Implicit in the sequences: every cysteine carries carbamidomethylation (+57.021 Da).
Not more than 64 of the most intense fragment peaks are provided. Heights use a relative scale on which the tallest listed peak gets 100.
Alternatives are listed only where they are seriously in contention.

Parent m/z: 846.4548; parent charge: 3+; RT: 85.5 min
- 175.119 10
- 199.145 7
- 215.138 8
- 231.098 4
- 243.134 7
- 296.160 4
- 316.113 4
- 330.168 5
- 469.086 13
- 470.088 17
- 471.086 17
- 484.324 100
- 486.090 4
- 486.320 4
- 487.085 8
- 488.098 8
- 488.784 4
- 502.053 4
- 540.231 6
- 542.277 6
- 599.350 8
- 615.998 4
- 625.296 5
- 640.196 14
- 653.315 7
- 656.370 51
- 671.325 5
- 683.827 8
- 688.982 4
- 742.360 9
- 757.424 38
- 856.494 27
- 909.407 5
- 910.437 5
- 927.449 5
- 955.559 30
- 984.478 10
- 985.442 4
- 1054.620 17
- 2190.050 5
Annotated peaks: y(1) +R (175.119) | y(4) +PLV (484.324) | y(5) +D (599.350) | y(6) +G (656.370) | y(7) +T (757.424) | y(8) +V (856.494) | y(9) +V (955.559) | y(10) +V (1054.620) | b(2) +EL (243.134) | b(6) (671.325) | b(7) +A (742.360) | b(9) +NA (927.449) | b(10) +G (984.478) | b(3)-18 (296.160) | b(5)-18 (540.231) | b(6)-18 (653.315) | a(2) (215.138) | internal VV (199.145) | internal TE (231.098) | internal AED (316.113) | internal TEV (330.168)
Ranked matches:
#1 ELAEDLANAGVATEVVVVTGDPLVR	99%
Modified residues: none | Calculated mass: 2536.3384 Da | Precursor error: +1.6 ppm | Explained intensity: 72% | Bond coverage: 13 of 24 | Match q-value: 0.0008

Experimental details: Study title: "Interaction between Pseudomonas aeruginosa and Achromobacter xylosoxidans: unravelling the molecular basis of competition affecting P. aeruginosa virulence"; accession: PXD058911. Organisms in this study: Pseudomonas aeruginosa and Achromobacter xylosoxidans. The digestion used trypsin. The instrument in this experiment was Q Exactive HF.